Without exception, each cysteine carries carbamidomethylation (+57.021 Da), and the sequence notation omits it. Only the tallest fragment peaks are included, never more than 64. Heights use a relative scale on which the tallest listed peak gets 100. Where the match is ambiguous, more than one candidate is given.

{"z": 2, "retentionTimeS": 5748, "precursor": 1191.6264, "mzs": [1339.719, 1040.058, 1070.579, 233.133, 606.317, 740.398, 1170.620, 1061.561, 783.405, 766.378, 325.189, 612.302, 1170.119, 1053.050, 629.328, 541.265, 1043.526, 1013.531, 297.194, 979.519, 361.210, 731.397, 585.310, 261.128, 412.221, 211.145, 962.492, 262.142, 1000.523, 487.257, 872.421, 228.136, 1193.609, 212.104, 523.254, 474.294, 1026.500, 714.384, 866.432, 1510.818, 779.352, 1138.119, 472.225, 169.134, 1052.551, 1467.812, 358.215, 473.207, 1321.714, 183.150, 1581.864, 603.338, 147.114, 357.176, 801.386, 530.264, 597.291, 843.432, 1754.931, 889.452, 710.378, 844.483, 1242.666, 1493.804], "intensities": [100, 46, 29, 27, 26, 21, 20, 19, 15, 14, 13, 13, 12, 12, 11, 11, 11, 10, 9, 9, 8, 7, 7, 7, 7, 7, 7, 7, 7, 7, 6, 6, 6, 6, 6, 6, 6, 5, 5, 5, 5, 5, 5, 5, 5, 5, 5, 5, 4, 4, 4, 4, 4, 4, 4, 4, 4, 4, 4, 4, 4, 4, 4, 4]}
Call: M[Oxidation]IPGGLSEAK[Carbamyl]PATPEIQEIVDK
Reliability: 0.99
Alternatives: none close
PTMs: oxidation on M1 and carbamylation on K10
Theoretical neutral mass: 2381.2148 Da
Explained intensity: 59%
Backbone bonds with an ion: 16 of 21
Protein's organism: Homo sapiens
Measured neutral mass: 2381.238 Da
Order not shown by the fragments: M1-I2, P3-G5, S7-E8, P14-E15
What each peak is: y1 at 147.11; int. IP-CO at 183.15; int. IP at 211.15; int. PGG at 212.10; int. GGL at 228.14; a2 at 233.13; b2 at 261.13; y2 at 262.14; int. IPGG at 325.19; y3 at 361.21; int. PGGLS at 412.22; b5 at 472.23; y4 at 474.29; int. PGGLSE at 541.27; b6 at 585.31; int. PEIQE at 597.29; y5 at 603.34; b12^2 at 606.32; int. PEIQEI at 710.38; y6 at 731.40; b8 at 801.39; y7 at 844.48; b9 at 872.42; b10-NH3 at 1026.50; b10 at 1043.53; y20-NH3^2 at 1053.05; y20^2 at 1061.56; y9 at 1070.58; b12-H2O at 1193.61; y11 at 1242.67; y12-H2O at 1321.71; y12 at 1339.72; y13-NH3 at 1493.80; y13 at 1510.82; y14 at 1581.86

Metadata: Source species: Homo sapiens. Experimental condition: material: saliva; clinical group: healthy; fraction: 4. Proteins were digested with trypsin. The spectra were recorded with HCD fragmentation.